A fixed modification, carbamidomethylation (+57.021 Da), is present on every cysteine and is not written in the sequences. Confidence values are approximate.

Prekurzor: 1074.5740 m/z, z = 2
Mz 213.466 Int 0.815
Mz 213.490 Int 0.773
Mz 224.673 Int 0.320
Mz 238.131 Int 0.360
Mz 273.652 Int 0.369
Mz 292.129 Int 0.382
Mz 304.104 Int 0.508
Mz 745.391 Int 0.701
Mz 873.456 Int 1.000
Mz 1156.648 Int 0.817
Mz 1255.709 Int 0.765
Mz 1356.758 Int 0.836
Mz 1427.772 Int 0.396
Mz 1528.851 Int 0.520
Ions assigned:
  745.391 y7
  873.456 y8 +Q
  1156.648 y10 +LK(+42.01)
  1255.709 y11 +V
  1356.758 y12 +T
  1427.772 y13 +A
  1528.851 y14 +T
  292.129 internal YQ
Likeliest peptide: GTYQGLTATVLK(+42.01)QGSNQAIR [90%]
Modifications: acetylation on K12 | Calculated mass: 2147.1335 Da | Precursor error: -0.0 ppm | Cleavages seen: 7 of 19 | Protein match: Tricarboxylate transport protein, mitochondrial (SLC25A1, P53007) | Neutral mass: 2147.133 Da

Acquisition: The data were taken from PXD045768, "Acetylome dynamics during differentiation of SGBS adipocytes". Sample from Homo sapiens. Conditions of this sample: strain: SGBS; material: differentiating adipocytes (cells); treatment: adipogenic differentiation; extract: acetyl-lysine immunoaffinity enriched peptides. The digestion used trypsin. The measurements were made on Q Exactive HF.